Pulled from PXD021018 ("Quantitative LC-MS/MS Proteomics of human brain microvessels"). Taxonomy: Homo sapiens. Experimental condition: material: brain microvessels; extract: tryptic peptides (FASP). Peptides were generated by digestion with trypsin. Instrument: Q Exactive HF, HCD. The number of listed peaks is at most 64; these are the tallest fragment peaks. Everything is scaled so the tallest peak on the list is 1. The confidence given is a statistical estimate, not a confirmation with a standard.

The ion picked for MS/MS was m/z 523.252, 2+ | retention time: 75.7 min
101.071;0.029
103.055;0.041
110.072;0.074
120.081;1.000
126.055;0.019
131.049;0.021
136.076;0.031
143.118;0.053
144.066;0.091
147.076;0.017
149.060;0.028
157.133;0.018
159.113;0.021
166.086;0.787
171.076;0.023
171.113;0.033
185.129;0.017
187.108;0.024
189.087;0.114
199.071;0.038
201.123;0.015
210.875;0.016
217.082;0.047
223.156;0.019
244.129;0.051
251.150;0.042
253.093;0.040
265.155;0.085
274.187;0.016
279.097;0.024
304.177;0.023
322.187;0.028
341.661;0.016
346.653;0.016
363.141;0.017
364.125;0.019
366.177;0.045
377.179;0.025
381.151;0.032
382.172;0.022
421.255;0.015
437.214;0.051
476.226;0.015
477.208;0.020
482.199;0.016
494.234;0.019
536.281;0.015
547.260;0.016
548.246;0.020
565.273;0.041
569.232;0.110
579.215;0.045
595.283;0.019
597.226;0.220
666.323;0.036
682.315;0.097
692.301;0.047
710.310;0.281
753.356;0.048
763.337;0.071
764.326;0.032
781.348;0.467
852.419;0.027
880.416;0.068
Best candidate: DTQDHLAVF
Est. probability: 0.95
Alternatives: none close
Elemental formula: C46H68N12O16
Monoisotopic mass: 1044.4876 Da
Share of listed intensity explained: 85%
Cleavages seen: 5 of 8
Protein match: Laminin subunit alpha-5 (LAMA5, O15230)
Location: 1157-1165
Taxon: Homo sapiens
Fragment assignments: 101.071 [imm. Q], 110.072 [imm. H], 120.081 [imm. F], 143.118 [int. AV-CO], 157.133 [int. LA-CO], 166.086 [y1], 171.113 [int. AV], 185.129 [int. LA], 189.087 [a2], 199.071 [b2-H2O], 217.082 [b2], 223.156 [int. HL-CO], 251.150 [int. HL], 253.093 [int. DH], 265.155 [y2], 322.187 [int. HLA], 346.653 [b6-H2O^2], 366.177 [int. DHL], 381.151 [int. QDH], 382.172 [b7-H2O^2], 421.255 [int. HLAV], 437.214 [int. DHLA], 482.199 [int. TQDH], 494.234 [int. QDHL], 569.232 [a5], 579.215 [b5-H2O], 597.226 [b5], 682.315 [a6], 692.301 [b6-H2O], 710.310 [b6], 753.356 [a7], 763.337 [b7-H2O], 764.326 [b7-NH3], 781.348 [b7], 852.419 [a8], 880.416 [b8]